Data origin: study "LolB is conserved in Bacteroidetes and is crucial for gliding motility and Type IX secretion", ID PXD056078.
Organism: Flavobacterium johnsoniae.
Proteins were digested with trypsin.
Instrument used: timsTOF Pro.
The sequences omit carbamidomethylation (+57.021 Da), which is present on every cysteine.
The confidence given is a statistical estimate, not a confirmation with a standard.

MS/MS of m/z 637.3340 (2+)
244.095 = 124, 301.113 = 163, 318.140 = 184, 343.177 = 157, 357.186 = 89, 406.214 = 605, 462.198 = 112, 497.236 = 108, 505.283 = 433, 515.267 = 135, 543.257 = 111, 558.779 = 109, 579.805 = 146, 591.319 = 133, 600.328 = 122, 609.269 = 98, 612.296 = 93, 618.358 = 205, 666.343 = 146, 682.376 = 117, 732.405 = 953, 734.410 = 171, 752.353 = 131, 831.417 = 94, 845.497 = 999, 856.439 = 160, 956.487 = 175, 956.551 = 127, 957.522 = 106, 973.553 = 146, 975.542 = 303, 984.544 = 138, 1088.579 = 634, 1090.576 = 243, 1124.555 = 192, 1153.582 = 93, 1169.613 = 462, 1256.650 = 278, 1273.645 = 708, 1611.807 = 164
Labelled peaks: y4 406.214, y5 +V 505.283, y6 +L 618.358, y7 +N 732.405, y8 +L 845.497, y9 +Q 973.553, y10 +D 1088.579, b3 +NAD 301.113, b7-NH3 752.353, int DQ 244.095
Possible peptides:
1. NADQLNLVGMAK (confidence 0.99)
Mods: none | Molecular formula: C53H92N16O18S | Intensity explained: 45% | Observed mass: 1272.653 Da | Residues the ladder does not order: N1-A2, G9-K12